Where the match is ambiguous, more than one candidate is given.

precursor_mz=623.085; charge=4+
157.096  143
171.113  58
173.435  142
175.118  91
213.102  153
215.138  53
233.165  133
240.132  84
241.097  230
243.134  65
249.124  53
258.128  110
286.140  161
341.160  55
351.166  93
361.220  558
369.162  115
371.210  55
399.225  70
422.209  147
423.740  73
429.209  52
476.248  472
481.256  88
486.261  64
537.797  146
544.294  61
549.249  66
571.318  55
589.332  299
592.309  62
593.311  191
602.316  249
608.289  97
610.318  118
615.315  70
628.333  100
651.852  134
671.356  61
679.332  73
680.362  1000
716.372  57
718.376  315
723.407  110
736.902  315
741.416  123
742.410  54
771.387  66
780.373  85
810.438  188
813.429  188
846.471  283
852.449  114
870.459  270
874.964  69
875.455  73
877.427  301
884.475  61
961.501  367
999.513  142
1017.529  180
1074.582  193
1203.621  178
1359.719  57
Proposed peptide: EKALEGLEFLGVELDKEIN(deam)SVR - very high
Modifications: deamidation on N19
Chemical formula: C110H181N27O38
Calculated monoisotopic mass: 2488.3061 Da
Protein match: Acetate kinase (ackA, Q8RED7)
Fragment annotation: 157.096 int. GV; 171.113 int. GL; 175.118 y1; 215.138 int. LE-CO; 243.134 int. LE; 286.140 int. GVE; 361.220 y3; 371.210 b7 2+; 399.225 int. LGVE; 423.740 y7 2+; 476.248 y4; 481.256 y8 2+; 486.261 int. ELDK; 537.797 y9 2+; 589.332 y5; 593.311 y10-H2O 2+; 602.316 y10 2+; 610.318 b6-H2O; 628.333 b6; 651.852 y11 2+; 671.356 y12-H2O 2+; 680.362 y12 2+; 718.376 y6; 723.407 b7-H2O; 736.902 y13 2+; 741.416 b7; 810.438 y14 2+; 813.429 b15-H2O 2+; 846.471 y7; 852.449 b8-H2O; 870.459 b8; 874.964 y15 2+; 961.501 y8; 999.513 b9-H2O; 1017.529 b9; 1074.582 y9; 1203.621 y10; 1359.719 y12

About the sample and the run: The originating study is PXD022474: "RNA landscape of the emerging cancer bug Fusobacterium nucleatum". The biological source of the sample is Fusobacterium nucleatum subsp. nucleatum ATCC 23726. Recorded for this sample: strain: ATCC 23726. Enzyme used for proteolysis: trypsin. Measured on Orbitrap Fusion (HCD).